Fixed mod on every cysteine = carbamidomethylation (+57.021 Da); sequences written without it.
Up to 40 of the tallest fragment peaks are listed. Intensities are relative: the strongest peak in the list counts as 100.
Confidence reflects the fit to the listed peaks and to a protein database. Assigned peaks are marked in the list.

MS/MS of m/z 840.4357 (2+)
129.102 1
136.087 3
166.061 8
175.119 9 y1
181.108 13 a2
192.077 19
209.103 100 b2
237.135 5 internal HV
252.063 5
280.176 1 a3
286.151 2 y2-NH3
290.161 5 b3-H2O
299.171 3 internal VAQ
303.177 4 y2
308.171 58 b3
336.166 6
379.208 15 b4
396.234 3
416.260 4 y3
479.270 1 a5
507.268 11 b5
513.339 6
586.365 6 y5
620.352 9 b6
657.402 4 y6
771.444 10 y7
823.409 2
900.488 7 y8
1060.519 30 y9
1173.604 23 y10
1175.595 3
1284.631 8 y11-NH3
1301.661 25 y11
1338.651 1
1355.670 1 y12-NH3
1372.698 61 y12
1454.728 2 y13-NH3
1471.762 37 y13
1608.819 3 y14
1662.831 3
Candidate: AHVAQLCENAGLLQR
Probability: 99%
Alternatives: n/a
Formula: C70H118N24O22S
Precursor error: -0.3 ppm
Explained intensity: 88%
Bond coverage: 13 of 14
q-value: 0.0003
From protein: Clathrin heavy chain (NEMVEDRAFT_v1g163153, A7RVC0)
Position in protein: 612-626
Protein's organism: Nematostella vectensis
Neutral mass: 1678.857 Da
Residues the ladder does not order: G11-L12

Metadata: Origin (species): Nematostella vectensis. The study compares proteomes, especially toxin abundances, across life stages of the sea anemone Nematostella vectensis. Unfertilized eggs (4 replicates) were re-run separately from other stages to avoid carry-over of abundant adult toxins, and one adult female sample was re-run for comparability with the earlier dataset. Cleaved with trypsin. Measured on Q Exactive. Note that fragments of known charge are reported as if singly charged.